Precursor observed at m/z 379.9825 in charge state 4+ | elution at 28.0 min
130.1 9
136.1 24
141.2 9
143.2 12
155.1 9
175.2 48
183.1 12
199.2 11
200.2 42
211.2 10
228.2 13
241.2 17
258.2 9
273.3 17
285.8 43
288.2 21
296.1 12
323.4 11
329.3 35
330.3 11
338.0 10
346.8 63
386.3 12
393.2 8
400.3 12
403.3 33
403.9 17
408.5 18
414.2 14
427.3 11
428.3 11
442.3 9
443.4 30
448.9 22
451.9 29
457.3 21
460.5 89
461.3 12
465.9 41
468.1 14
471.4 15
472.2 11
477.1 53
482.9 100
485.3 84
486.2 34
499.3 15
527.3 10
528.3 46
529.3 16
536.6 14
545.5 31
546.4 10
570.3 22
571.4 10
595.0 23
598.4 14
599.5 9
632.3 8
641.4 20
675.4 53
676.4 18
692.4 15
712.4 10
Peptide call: ATRVGINIFTRLR (confidence 99%)
Monoisotopic mass: 1515.8998 Da
Error: +0.7 ppm
Backbone bonds with an ion: 8 of 12
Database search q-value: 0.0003
From protein: Avidin (AVD, P02701)
Protein positions: 136-148
Taxon: Gallus gallus
Measured neutral mass: 1515.901 Da
Stretches of unproven order: T2-R3, V4-G5, F9-R11
What each peak is: 155.1 (b2-H2O), 175.2 (y1), 288.2 (y2), 329.3 (b3), 346.8 (y5^2+), 403.3 (y6^2+), 460.5 (y7^2+), 482.9 (y12^3+), 485.3 (b5), 486.2 (b5 M+1), 545.5 (y4 or y9^2+), 595.0 (y10^2+), 598.4 (b6), 692.4 (y5), 712.4 (b7)

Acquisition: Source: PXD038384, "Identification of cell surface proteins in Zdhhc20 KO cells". Organism: Mus musculus. Sample details: material: pancreatic cancer cells; genotype: wild type (parental); extract: cell surface biotinylation enrichment. The peptides come from proteins digested with trypsin. The measurements used Orbitrap Fusion Lumos as the mass spectrometer and HCD for fragmentation. The fragment scans are low resolution (about ±0.5 m/z).